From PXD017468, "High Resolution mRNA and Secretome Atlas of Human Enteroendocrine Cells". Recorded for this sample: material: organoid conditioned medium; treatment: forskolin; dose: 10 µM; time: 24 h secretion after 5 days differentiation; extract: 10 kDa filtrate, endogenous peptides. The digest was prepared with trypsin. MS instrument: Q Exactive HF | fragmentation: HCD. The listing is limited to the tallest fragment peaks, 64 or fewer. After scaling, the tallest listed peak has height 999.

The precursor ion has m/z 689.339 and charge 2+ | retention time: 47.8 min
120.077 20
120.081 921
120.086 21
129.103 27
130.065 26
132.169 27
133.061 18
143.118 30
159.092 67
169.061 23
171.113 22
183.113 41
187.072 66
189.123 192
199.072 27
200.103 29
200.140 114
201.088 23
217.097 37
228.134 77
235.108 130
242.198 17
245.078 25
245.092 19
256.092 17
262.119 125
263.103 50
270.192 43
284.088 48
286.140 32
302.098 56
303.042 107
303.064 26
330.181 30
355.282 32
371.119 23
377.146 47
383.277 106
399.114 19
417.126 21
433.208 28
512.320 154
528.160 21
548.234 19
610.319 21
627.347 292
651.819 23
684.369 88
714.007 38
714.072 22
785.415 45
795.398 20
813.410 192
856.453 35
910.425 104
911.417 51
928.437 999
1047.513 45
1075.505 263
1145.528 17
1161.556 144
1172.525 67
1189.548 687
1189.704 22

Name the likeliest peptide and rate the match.
RLLEDGEDFNLG
ID confidence: near certain, 99%

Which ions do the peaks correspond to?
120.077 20 ?
120.081 921 Imm-F
120.086 21 ?
129.103 27 ?
130.065 26 ?
132.169 27 ?
133.061 18 ?
143.118 30 ?
159.092 67 ?
169.061 23 GE-H2O internal
171.113 22 y2-H2O
183.113 41 ?
187.072 66 GE internal
189.123 192 y2
199.072 27 ?
200.103 29 ?
200.140 114 NL-CO internal
201.088 23 ?
217.097 37 ?
228.134 77 NL internal
235.108 130 DF-CO internal
242.198 17 a2
245.078 25 ED internal
245.092 19 ?
256.092 17 ?
262.119 125 FN internal
263.103 50 DF internal
270.192 43 b2
284.088 48 EDG-H2O internal
286.140 32 y3-NH3
302.098 56 EDG internal
303.042 107 ?
303.064 26 ?
330.181 30 ?
355.282 32 a3
371.119 23 ?
377.146 47 DFN internal
383.277 106 b3
399.114 19 ?
417.126 21 DGED internal
433.208 28 y4-NH3
512.320 154 b4
528.160 21 ?
548.234 19 y5-NH3
610.319 21 b5-NH3
627.347 292 b5
651.819 23 b11^2
684.369 88 b6
714.007 38 ?
714.072 22 ?
785.415 45 a7
795.398 20 b7-H2O
813.410 192 b7
856.453 35 ?
910.425 104 b8-H2O
911.417 51 b8-NH3
928.437 999 b8
1047.513 45 a9
1075.505 263 b9
1145.528 17 ?
1161.556 144 a10
1172.525 67 b10-NH3
1189.548 687 b10
1189.704 22 ?

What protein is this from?
Keratin, type I cytoskeletal 18 (KRT18, P05783), residues 382 to 393.